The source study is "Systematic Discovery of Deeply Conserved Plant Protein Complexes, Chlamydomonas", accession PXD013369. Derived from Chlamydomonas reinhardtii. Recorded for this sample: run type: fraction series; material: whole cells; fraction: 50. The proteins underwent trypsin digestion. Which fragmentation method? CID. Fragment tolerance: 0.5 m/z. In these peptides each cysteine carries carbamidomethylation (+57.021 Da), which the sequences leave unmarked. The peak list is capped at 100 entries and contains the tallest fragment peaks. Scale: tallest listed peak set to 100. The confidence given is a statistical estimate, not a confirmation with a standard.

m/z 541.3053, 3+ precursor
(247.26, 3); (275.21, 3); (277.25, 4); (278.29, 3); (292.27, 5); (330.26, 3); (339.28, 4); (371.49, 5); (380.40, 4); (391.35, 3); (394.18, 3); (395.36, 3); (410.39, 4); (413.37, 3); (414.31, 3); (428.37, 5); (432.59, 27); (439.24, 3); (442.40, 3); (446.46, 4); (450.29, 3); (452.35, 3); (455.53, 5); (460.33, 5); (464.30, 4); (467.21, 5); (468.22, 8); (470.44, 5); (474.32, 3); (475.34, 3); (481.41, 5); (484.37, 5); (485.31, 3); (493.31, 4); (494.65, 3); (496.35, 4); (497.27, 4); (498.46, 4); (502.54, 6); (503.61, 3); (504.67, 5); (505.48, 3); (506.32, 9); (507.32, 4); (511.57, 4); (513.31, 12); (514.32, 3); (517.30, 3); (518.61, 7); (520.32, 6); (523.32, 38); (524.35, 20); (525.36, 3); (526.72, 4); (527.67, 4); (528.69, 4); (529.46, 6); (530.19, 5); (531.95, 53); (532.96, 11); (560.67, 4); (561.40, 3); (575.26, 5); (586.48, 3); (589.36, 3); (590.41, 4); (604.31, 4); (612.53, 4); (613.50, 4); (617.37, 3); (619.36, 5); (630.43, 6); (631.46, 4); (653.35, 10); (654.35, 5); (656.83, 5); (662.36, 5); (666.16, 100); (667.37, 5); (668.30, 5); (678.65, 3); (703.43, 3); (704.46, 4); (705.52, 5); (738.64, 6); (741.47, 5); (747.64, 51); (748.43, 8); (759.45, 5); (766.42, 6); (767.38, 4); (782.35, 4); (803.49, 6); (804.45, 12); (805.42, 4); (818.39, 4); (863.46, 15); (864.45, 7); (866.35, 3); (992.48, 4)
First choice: KYPIKEPFVELMK (prob. 99%)
Molecular formula: C78H124N16O19S; Calculated mass: 1620.8949 Da; Bonds covered: 8 of 12; Protein's organism: Chlamydomonas reinhardtii; Observed mass: 1620.894 Da
Fragment assignments: y11^2+ = 666.16; y12^2+ = 747.64; y7^2+ = 432.59; y7 = 863.46; y7 13C = 864.45; y4 = 520.32; y6 = 766.42; b5 = 630.43; b6 = 759.45; b2 = 292.27; y5 = 619.36; y8 = 992.48; y3 = 391.35